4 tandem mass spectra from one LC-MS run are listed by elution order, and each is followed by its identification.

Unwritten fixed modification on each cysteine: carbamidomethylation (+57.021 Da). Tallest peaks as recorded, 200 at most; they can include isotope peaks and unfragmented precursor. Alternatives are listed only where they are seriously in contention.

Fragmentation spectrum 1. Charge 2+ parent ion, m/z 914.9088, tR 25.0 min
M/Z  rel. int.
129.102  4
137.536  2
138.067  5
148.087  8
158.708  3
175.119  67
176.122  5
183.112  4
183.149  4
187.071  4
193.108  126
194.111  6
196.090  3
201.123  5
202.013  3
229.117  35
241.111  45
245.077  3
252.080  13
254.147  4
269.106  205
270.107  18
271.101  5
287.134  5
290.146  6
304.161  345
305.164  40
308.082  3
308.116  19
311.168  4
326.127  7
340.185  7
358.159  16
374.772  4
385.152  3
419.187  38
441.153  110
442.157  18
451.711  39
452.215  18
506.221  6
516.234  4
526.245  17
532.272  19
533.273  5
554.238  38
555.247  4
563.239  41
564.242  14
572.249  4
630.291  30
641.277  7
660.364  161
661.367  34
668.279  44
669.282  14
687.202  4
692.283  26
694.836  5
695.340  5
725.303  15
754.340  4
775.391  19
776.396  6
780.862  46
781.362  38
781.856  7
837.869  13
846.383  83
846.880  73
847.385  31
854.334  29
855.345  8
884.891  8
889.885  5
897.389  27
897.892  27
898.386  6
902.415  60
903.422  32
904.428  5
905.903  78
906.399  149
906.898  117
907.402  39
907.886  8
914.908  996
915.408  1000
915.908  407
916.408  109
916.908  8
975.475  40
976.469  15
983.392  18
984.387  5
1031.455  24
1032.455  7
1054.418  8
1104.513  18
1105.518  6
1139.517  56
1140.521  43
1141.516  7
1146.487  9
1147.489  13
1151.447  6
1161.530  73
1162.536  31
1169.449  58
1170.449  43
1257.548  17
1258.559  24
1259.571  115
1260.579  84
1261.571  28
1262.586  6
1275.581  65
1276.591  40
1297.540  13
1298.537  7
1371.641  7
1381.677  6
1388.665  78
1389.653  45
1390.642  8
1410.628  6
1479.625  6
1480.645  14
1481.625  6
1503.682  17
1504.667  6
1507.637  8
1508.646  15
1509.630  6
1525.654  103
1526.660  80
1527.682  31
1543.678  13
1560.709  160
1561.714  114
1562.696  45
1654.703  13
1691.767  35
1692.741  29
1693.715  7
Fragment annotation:
- 915.408: precursor²⁺ iso1
- 914.908: precursor²⁺
- 915.908: precursor²⁺ iso2
- 304.161: y2
- 269.106: b2
- 660.364: y5
- 1560.709: y14
- 906.399: precursor-NH3²⁺
- 906.898: precursor-NH3²⁺ iso1
- 1561.714: y14 iso1
- 441.153: b4
- 916.408: precursor²⁺ iso3
- 1525.654: b14
- 846.383: y15²⁺
- 1526.660: b14 iso1
- 905.903: precursor-H2O²⁺
- 1388.665: y12
- 1161.530: y10
- 846.880: y15²⁺ iso1
- 175.119: y1
- 1275.581: y11
- 1169.449: b11
- 780.862: y14²⁺
- 241.111: a2
- 668.279: b6
- 1170.449: b11 iso1
- 975.475: y8
- 305.164: y2 iso1
- 1276.591: y11 iso1
- 907.402: precursor-NH3²⁺ iso2
- 419.187: y3
- 781.362: y14²⁺ iso1
- 554.238: b5
- 229.117: internal DL
- 1691.767: y15
- 661.367: y5 iso1
- 847.385: y15²⁺ iso2
- 1162.536: y10 iso1
- 854.334: b8
- 1258.559: y11-NH3
- 532.272: y4
- 775.391: y6
- 308.116: b3-H2O
- 983.392: b9
- 1104.513: y9
- 442.157: b4 iso1
- 270.107: b2 iso1
- 1503.682: y13
- 526.245: a5
- 358.159: internal LDE
- 1508.646: b14-NH3
- 725.303: b7
- 669.282: b6 iso1
- 1543.678: y14-NH3
- 1297.540: b12
- 837.869: y15-NH3²⁺
- 1654.703: b15
- 855.345: b8 iso1
- 1507.637: b14-H2O
- 1054.418: b10
- 326.127: b3
- 781.856: y14²⁺ iso2
- 1298.537: b12 iso1
- 1371.641: y12-NH3
- 776.396: y6 iso1
- 1410.628: b13
- 1151.447: b11-H2O
- 1105.518: y9 iso1
- 533.273: y4 iso1
- 287.134: y2-NH3
- 201.123: internal DL-CO
- 694.836: y12²⁺
- 984.387: b9 iso1
- 695.340: y12²⁺ iso1
- 176.122: y1 iso1
- 187.071: internal GE
- 245.077: internal DE
Plausible peptides:
#1 HMGDLNGEEADKLDER: near certain

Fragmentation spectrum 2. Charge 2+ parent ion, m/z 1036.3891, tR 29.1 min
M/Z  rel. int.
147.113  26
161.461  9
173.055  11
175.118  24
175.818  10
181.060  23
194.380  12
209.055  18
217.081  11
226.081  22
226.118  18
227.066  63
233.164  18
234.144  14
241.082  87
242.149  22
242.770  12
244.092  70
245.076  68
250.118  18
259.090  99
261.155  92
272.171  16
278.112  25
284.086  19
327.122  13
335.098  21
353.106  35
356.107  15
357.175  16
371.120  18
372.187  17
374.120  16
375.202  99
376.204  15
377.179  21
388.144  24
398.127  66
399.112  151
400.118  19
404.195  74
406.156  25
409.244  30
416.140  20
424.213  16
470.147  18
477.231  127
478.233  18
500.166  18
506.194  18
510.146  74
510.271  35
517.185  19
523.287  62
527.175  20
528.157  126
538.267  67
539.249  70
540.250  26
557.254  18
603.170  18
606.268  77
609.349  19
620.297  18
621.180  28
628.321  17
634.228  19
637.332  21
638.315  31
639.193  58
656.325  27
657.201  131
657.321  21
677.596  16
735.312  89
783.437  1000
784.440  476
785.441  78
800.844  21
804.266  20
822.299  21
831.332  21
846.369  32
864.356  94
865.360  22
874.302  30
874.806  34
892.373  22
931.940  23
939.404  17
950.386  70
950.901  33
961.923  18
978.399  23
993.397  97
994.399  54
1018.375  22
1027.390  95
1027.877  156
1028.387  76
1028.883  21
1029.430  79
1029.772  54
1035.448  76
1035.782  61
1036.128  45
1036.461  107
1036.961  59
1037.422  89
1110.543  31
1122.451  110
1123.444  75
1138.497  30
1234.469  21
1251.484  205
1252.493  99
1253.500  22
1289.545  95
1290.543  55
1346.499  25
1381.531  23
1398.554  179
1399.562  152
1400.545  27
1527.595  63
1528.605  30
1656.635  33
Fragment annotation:
- 1251.484: y10
- 1398.554: y11
- 1027.877: precursor-NH3²⁺
- 1399.562: y11 iso1
- 399.112: b4-NH3
- 657.201: b6-NH3
- 477.231: y4
- 528.157: b5-NH3
- 1122.451: y9
- 1252.493: y10 iso1
- 259.090: internal EE
- 993.397: y8
- 1027.390: precursor-H2O²⁺
- 864.356: y7
- 261.155: y2
- 735.312: y6
- 241.082: internal EE-H2O
- 606.268: y5
- 1028.387: precursor-NH3²⁺ iso1
- 244.092: b2
- 245.076: internal DE
- 398.127: b4-H2O
- 1527.595: y12
- 227.066: b2-NH3
- 994.399: y8 iso1
- 1656.635: y13
- 1528.605: y12 iso1
- 147.113: y1
- 388.144: a4
- 1381.531: y11-NH3
- 1253.500: y10 iso2
- 865.360: y7 iso1
- 226.081: b2-H2O
- 1234.469: y10-NH3
- 1028.883: precursor-NH3²⁺ iso2
- 527.175: b5-H2O
- 804.266: b7-NH3
- 416.140: b4
- 284.086: b3-NH3
- 400.118: b4-NH3 iso1
- 478.233: y4 iso1
- 372.187: y3-H2O
- 374.120: internal DEE
- 356.107: internal DEE-H2O
- 217.081: internal ES
- 173.055: internal DG
Plausible peptides:
#1 QDGDEEFEEEEEESENK: near certain

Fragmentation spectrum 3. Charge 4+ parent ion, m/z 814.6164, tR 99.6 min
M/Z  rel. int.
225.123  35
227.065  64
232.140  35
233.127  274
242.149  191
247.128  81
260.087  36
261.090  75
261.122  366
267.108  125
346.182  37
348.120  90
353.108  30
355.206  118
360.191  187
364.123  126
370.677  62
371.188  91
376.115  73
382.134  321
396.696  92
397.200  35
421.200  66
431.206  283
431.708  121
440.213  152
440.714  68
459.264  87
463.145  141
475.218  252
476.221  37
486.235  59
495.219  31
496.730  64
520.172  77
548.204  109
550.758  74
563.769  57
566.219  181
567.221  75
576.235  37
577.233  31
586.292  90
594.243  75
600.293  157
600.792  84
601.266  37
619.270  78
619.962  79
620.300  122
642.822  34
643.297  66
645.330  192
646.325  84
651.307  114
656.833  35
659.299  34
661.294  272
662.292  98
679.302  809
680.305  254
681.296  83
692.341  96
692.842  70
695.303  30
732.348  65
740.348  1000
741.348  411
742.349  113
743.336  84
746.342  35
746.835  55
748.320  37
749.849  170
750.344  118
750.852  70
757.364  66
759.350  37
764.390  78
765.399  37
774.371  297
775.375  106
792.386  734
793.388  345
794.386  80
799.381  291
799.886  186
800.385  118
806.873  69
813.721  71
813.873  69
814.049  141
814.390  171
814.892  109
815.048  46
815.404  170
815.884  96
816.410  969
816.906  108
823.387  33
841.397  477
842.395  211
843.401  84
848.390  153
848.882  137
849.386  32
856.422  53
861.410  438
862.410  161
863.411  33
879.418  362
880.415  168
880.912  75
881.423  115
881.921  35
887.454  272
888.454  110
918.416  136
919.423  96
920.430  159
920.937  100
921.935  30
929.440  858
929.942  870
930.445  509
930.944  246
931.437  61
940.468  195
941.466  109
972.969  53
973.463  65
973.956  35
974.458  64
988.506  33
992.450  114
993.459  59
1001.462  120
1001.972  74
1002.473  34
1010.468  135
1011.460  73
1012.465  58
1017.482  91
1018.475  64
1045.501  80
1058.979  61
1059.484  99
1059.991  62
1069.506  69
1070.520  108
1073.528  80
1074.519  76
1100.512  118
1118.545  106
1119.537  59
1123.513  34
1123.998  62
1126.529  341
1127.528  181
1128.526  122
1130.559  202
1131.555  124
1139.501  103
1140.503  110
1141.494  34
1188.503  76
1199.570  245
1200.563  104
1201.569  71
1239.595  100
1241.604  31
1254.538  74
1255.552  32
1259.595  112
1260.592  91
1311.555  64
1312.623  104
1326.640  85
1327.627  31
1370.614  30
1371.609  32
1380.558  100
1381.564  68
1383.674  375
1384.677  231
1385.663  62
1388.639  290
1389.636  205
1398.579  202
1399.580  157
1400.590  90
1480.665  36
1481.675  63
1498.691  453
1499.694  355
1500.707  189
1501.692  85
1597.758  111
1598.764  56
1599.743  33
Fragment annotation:
- 740.348: y6
- 929.942: y17²⁺ iso1
- 929.440: y17²⁺
- 679.302: b6
- 792.386: b7
- 930.445: y17²⁺ iso2
- 841.397: y7
- 1498.691: y14
- 861.410: b8-H2O
- 741.348: y6 iso1
- 1383.674: y13
- 261.122: internal PY
- 879.418: b8
- 1499.694: y14 iso1
- 793.388: b7 iso1
- 1126.529: y10
- 382.134: b3
- 774.371: b7-H2O
- 799.381: y15²⁺
- 431.206: b8-H2O²⁺
- 233.127: internal PY-CO
- 661.294: b6-H2O
- 680.305: b6 iso1
- 475.218: internal PYVN[+0.9840]
- 930.944: y17²⁺ iso3
- 1384.677: y13 iso1
- 842.395: y7 iso1
- 1398.579: b13
- 940.468: y8
- 1500.707: y14 iso2
- 360.191: internal PYV
- 799.886: y15²⁺ iso1
- 566.219: b5
- 1127.528: y10 iso1
- 749.849: y14²⁺
- 880.415: b8 iso1
- 862.410: b8-H2O iso1
- 920.430: y17-H2O²⁺
- 1399.580: b13 iso1
- 440.213: b8²⁺
- 463.145: internal SMED
- 1010.468: b9
- 364.123: b3-H2O
- 267.108: b2
- 1128.526: y10 iso2
- 620.300: y17³⁺ iso1
- 431.708: b8-H2O²⁺ iso1
- 1001.462: y19²⁺
- 800.385: y15²⁺ iso2
- 750.344: y14²⁺ iso1
- 355.206: y3
- 881.423: b8 iso2
- 651.307: a6
- 992.450: b9-H2O
- 742.349: y6 iso2
- 1597.758: y15
- 1140.503: b10 iso1
- 941.466: y8 iso1
- 548.204: b5-H2O
- 775.375: b7-H2O iso1
- 1139.501: b10
- 1380.558: b13-H2O
- 920.937: y17-H2O²⁺ iso1
- 1059.484: y20²⁺ iso1
- 662.292: b6-H2O iso1
- 692.341: y13²⁺
- 396.696: b7²⁺
- 1400.590: b13 iso2
- 348.120: internal SME
- 1326.640: y12
- 843.401: y7 iso2
- 794.386: b7 iso2
- 619.962: y17³⁺
- 764.390: a7
- 619.270: internal PYVN[+0.9840]GS
- 594.243: internal PCQHA
- 567.221: b5 iso1
- 261.090: internal ME
- 1254.538: b11
- 1001.972: y19²⁺ iso1
- 376.115: internal MED
- 692.842: y13²⁺ iso1
- 750.852: y14²⁺ iso2
- 1069.506: y9
- 1381.564: b13-H2O iso1
- 440.714: b8²⁺ iso1
- 643.297: y5
- 421.200: y7²⁺
- 1311.555: b12
- 496.730: b9-H2O²⁺
- 1481.675: y14-NH3
- 1059.991: y20²⁺ iso2
- 370.677: y6²⁺
- 1058.979: y20²⁺
- 993.459: b9-H2O iso1
- 563.769: y10²⁺
- 1598.764: y15 iso1
- 765.399: a7 iso1
- 476.221: internal PYVN[+0.9840] iso1
- 748.320: b14²⁺
- 260.087: internal DGS
- 1480.665: y14-H2O
- 397.200: b7²⁺ iso1
- 1123.513: y21²⁺
- 1002.473: y19²⁺ iso2
- 823.387: y7-H2O
- 863.411: b8-H2O iso2
- 1255.552: b11 iso1
Plausible peptides:
#1 HEDPSIISMEDGSPYVN[+0.9840]GSLGEVTPCQHAK: near certain

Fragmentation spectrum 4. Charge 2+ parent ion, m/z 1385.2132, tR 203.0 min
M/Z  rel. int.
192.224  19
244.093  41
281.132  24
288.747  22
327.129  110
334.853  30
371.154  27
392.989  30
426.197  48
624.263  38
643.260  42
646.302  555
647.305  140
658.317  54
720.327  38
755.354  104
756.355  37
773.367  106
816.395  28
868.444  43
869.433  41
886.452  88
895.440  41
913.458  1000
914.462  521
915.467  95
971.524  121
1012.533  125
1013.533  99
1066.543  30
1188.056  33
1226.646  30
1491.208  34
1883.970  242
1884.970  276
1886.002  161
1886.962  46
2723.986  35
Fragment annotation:
- 913.458: y9
- 646.302: y6
- 914.462: y9 iso1
- 1884.970: y18 iso1
- 1883.970: y18
- 647.305: y6 iso1
- 1012.533: y10
- 327.129: b3-H2O
- 773.367: b7
- 755.354: b7-H2O
- 1013.533: y10 iso1
- 915.467: y9 iso2
- 886.452: b8
- 658.317: internal PSTCIV
- 426.197: b4-H2O
- 868.444: b8-H2O
- 643.260: b6-NH3
- 869.433: b8-NH3
- 895.440: y9-H2O
- 244.093: b2
- 756.355: b7-H2O iso1
- 1226.646: y12
- 816.395: y8
- 371.154: internal PTGD
Plausible peptides:
#1 NETVSEILPSTCIVTLVPGIPTGDEK: very likely

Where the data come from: Species of origin: Homo sapiens. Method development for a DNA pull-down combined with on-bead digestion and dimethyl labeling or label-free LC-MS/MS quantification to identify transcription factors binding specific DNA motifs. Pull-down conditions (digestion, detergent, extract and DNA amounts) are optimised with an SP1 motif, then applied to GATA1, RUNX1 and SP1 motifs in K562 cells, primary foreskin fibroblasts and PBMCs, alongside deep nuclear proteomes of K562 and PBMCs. The enzyme used for digestion was trypsin. Fragmentation was carried out by HCD.